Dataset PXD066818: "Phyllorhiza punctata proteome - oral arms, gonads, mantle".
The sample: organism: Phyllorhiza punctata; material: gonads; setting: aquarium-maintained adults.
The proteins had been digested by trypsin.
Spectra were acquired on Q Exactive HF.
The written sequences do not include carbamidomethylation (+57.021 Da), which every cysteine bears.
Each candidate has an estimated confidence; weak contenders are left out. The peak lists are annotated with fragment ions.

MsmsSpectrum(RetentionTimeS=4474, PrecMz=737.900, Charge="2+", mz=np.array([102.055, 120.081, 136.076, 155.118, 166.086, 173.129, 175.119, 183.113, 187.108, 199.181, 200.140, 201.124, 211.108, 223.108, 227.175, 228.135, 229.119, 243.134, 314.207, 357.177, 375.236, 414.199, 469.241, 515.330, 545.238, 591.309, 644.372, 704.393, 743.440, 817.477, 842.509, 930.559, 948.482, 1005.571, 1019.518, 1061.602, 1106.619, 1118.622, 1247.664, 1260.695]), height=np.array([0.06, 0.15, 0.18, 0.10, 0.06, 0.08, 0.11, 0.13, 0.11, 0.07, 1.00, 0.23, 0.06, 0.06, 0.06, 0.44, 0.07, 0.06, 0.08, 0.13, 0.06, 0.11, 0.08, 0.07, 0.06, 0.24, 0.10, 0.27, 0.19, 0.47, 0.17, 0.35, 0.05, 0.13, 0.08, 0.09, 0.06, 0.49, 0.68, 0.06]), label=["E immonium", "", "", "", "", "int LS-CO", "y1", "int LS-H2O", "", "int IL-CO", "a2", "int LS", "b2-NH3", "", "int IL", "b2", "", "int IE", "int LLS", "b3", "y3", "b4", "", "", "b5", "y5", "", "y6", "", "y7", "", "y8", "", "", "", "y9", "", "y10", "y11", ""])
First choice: NIEGMILLSELSR
Est. probability: 99%
Chemical formula: C63H111N17O21S
Theoretical neutral mass: 1473.7861 Da
Intensity explained: 75%
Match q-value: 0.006
Cleavage: one end was not made by the enzyme